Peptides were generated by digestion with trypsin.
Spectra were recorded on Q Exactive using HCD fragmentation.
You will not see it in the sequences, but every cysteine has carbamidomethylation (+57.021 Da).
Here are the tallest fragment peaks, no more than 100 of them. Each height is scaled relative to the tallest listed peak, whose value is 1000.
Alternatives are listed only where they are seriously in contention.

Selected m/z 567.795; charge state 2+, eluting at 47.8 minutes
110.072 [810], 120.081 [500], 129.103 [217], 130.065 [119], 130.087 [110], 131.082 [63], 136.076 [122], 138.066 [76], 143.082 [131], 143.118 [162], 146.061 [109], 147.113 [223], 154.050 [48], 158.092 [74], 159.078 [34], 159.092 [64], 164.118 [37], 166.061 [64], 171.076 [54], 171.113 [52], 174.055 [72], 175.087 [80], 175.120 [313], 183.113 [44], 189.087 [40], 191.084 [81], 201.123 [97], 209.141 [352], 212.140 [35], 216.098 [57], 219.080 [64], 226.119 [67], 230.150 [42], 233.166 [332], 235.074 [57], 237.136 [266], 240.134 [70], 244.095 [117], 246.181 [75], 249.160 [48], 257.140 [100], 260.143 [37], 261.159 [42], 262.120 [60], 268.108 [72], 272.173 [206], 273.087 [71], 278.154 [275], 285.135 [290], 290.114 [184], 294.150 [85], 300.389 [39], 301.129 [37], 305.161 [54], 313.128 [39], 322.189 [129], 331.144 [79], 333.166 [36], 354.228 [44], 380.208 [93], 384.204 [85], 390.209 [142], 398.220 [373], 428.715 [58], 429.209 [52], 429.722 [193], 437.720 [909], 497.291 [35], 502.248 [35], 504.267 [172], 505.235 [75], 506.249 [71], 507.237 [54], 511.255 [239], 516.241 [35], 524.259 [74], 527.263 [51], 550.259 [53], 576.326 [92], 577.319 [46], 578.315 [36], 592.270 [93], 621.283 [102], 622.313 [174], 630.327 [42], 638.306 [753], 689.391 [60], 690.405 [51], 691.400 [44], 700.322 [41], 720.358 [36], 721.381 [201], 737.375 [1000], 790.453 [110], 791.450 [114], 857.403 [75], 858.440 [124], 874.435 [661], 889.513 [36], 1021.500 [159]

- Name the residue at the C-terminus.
  Arginine, written R.

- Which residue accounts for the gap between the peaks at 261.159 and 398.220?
  That is a gap of 137.061, so it matches histidine (H) (residue mass 137.059).

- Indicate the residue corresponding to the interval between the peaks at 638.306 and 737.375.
  The step is 99.069; valine (V) has residue mass 99.068 and matches it.

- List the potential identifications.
  IFHVNW[Oxidation]FR (90%)

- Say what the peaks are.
    110.072 immonium H
  120.081 immonium F
  158.092 y(1)-NH3
  159.092 immonium W
  175.120 y(1)
  209.141 internal HV-CO
  233.166 a(2)
  237.136 internal HV
  257.140 internal FH-CO
  261.159 b(2)
  285.135 internal FH
  305.161 y(2)-NH3
  322.189 y(2)
  380.208 b(3)-H2O
  384.204 internal FHV
  398.220 b(3)
  429.209 y(6)-NH3²⁺
  437.720 y(6)²⁺
  497.291 b(4)
  506.249 y(3)-H2O
  507.237 y(3)-NH3
  511.255 y(7)²⁺
  524.259 y(3)
  621.283 y(4)-NH3
  638.306 y(4)
  737.375 y(5)
  857.403 y(6)-NH3
  874.435 y(6)
  1021.500 y(7)

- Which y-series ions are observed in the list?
  y1, y2, y3, y4, y5, y6 and y7.

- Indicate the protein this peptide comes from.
  Phosphoenolpyruvate carboxykinase, cytosolic [GTP] (PCK1, P35558), residues 511 to 518 (shared; other genes: 1).